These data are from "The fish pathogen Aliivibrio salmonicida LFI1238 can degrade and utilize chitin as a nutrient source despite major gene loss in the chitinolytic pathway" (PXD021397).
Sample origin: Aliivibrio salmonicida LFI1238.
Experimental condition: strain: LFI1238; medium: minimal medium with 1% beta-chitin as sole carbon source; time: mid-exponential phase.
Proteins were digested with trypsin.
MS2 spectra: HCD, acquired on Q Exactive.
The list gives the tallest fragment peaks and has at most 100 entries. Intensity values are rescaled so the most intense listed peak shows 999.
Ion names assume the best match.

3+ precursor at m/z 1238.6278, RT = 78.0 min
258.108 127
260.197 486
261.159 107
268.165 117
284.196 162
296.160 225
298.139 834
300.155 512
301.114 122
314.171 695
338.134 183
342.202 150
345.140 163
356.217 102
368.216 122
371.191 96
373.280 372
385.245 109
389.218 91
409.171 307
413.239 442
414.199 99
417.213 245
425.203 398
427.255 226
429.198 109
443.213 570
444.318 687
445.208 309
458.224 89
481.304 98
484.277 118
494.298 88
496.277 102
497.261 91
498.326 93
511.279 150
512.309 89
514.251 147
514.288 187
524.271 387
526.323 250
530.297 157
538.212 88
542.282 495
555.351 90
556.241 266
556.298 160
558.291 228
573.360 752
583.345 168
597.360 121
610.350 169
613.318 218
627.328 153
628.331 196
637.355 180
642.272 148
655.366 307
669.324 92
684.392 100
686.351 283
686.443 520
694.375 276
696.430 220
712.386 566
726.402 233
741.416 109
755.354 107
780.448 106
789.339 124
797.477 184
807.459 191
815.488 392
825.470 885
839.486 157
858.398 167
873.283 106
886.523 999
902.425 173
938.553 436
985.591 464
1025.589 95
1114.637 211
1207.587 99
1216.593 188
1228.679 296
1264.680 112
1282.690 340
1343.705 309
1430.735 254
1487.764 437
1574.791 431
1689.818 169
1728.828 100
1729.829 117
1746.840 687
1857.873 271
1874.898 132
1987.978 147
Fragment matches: y2 +IK (260.197), y3 +L (373.280), y4 +A (444.318), y5 +E (573.360), y6 +I (686.443), y7 +E (815.488), y8 +A (886.523), y9 +V (985.591), y10 +E (1114.637), y11 +N (1228.679), y12 +D (1343.705), y13 +S (1430.735), y14 +G (1487.764), y15 +S (1574.791), y16 +D (1689.818), y17 +G (1746.840), y18 +Q (1874.898), y19 +L (1987.978), y23^2+ (1216.593), b3 +ELA (314.171), b4 +E (443.213), b5 +V (542.282), b6 +L (655.366), b7 +G (712.386), b8 +L (825.470), b9 +L (938.553), b10 +S (1025.589), b12 +QE (1282.690), y5-H2O (555.351), y7-H2O (797.477), y17-H2O (1728.828), y18-NH3 (1857.873), y23-H2O^2+ (1207.587), b3-H2O (296.160), b4-H2O (425.203), b5-H2O (524.271), b6-H2O (637.355), b7-H2O (694.375), b8-H2O (807.459), b12-H2O (1264.680), a5 (514.288), a7 (684.392), int(QE) (258.108), int(FL) (261.159), int(LGL) (284.196), int(PEA) (298.139), int(AEV) (300.155), int(QGD) (301.114), int(EVL) (342.202), int(SQE) (345.140), int(FLQ) (389.218), int(LAEV) (413.239), int(LQGD) (414.199), int(IEAL) (427.255), int(EVAE) (429.198), int(PEAF) (445.208), int(LSQE) (458.224), int(PEAFL) (558.291), int(PEAFLQ) (686.351), y17-H2O M+1 (1729.829)
Likeliest peptide: ELAEVLGLLSQEPEAFLQGDSGSDNEVAEIEALIK
Reliability: almost certain
Other candidates: n/a
PTMs: none
Theoretical neutral mass: 3712.8571 Da
Backbone bonds with an ion: 27 of 34
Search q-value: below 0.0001
Protein's organism: Aliivibrio salmonicida
Order taken from the database: E1-A3, Q11-E12, P13-F16, I34-K35